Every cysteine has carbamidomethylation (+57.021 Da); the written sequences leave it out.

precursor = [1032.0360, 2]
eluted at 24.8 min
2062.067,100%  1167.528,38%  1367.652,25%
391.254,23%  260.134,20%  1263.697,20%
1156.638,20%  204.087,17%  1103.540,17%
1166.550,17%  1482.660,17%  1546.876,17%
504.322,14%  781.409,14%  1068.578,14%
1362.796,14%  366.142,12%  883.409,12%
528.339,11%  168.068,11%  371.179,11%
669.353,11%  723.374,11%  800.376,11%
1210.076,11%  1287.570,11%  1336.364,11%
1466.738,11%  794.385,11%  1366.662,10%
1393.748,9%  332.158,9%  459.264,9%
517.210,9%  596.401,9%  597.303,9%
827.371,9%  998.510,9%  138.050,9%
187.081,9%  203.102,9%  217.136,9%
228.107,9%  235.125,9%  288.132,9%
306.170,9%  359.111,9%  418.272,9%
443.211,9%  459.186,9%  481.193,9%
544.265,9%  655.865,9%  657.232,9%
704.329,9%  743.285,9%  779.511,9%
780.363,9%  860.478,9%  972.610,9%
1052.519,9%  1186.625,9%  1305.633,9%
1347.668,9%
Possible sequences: {"TWNDPSVQQDIKFLPFK": 0.90}
Mods: none; Calculated monoisotopic mass: 2062.0524 Da; Bond coverage: 5 of 16; Precursor neutral mass: 2062.057 Da; Residues the ladder does not order: T1-W2, N3-D4, P5-S6, Q8-F13, L14-K17
Explained peaks:
2062.067,100% [unassigned]  1167.528,38% [unassigned]  1367.652,25% [unassigned]
391.254,23% [unassigned]  260.134,20% [a2]  1263.697,20% [y10]
1156.638,20% [unassigned]  204.087,17% [unassigned]  1103.540,17% [unassigned]
1166.550,17% [unassigned]  1482.660,17% [unassigned]  1546.876,17% [y13]
504.322,14% [y4]  781.409,14% [unassigned]  1068.578,14% [unassigned]
1362.796,14% [y11]  366.142,12% [unassigned]  883.409,12% [unassigned]
528.339,11% [unassigned]  168.068,11% [unassigned]  371.179,11% [unassigned]
669.353,11% [unassigned]  723.374,11% [unassigned]  800.376,11% [b7]
1210.076,11% [unassigned]  1287.570,11% [unassigned]  1336.364,11% [unassigned]
1466.738,11% [unassigned]  794.385,11% [unassigned]  1366.662,10% [unassigned]
1393.748,9% [unassigned]  332.158,9% [unassigned]  459.264,9% [unassigned]
517.210,9% [b4]  596.401,9% [unassigned]  597.303,9% [unassigned]
827.371,9% [unassigned]  998.510,9% [unassigned]  138.050,9% [unassigned]
187.081,9% [unassigned]  203.102,9% [unassigned]  217.136,9% [unassigned]
228.107,9% [unassigned]  235.125,9% [unassigned]  288.132,9% [b2]
306.170,9% [unassigned]  359.111,9% [unassigned]  418.272,9% [unassigned]
443.211,9% [unassigned]  459.186,9% [unassigned]  481.193,9% [unassigned]
544.265,9% [unassigned]  655.865,9% [unassigned]  657.232,9% [unassigned]
704.329,9% [unassigned]  743.285,9% [unassigned]  779.511,9% [unassigned]
780.363,9% [b13++]  860.478,9% [unassigned]  972.610,9% [unassigned]
1052.519,9% [unassigned]  1186.625,9% [unassigned]  1305.633,9% [unassigned]
1347.668,9% [unassigned]

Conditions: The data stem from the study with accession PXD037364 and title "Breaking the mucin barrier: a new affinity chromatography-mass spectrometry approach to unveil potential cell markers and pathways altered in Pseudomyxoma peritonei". Organisms in this study: Homo sapiens and Trypanosoma cruzi cruzi. The proteins were cleaved with trypsin. Run on TripleTOF 6600.